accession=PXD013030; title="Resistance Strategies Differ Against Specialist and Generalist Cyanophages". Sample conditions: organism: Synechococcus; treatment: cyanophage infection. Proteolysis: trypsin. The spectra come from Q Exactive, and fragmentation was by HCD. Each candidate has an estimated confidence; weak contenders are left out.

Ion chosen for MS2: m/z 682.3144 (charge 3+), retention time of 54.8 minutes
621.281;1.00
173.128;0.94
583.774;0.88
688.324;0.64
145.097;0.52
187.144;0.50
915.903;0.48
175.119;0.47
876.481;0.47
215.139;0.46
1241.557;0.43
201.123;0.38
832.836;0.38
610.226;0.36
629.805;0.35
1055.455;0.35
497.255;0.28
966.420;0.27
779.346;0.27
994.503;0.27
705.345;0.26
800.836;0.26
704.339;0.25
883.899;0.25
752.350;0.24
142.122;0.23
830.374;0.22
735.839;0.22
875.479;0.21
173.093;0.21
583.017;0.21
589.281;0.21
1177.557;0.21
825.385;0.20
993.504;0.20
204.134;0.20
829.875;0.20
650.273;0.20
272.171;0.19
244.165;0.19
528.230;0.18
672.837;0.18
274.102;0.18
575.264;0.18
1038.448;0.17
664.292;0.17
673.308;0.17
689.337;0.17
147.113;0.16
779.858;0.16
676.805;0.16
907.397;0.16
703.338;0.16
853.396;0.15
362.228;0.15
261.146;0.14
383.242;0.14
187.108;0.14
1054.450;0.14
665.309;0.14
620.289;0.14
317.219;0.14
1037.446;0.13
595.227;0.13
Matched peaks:
m/z 175.119: y1
m/z 688.324: y6
m/z 825.385: y7
m/z 1241.557: y11
m/z 621.281: y11^2+
m/z 735.839: y13^2+
m/z 779.346: y14^2+
m/z 829.875: y15^2+
m/z 915.903: y17^2+
m/z 966.420: y18^2+
m/z 215.139: b2
m/z 575.264: b6
m/z 1177.557: y11-CH4SO
m/z 589.281: y11-CH4SO^2+
m/z 676.805: y12-NH3^2+
m/z 883.899: y17-CH4SO^2+
m/z 907.397: y17-NH3^2+
m/z 187.144: a2
m/z 244.165: a3
m/z 274.102: TGD internal
m/z 830.374: y15^2+ 13C
Leading candidate: ITGDTSTQPM(+15.99)ATHPGETER (99%)
Elemental formula: C82H133N25O34S
Monoisotopic mass: 2043.9167 Da
Mass error: +2.3 ppm
Cleavages seen: 9 of 18
Precursor neutral mass: 2043.921 Da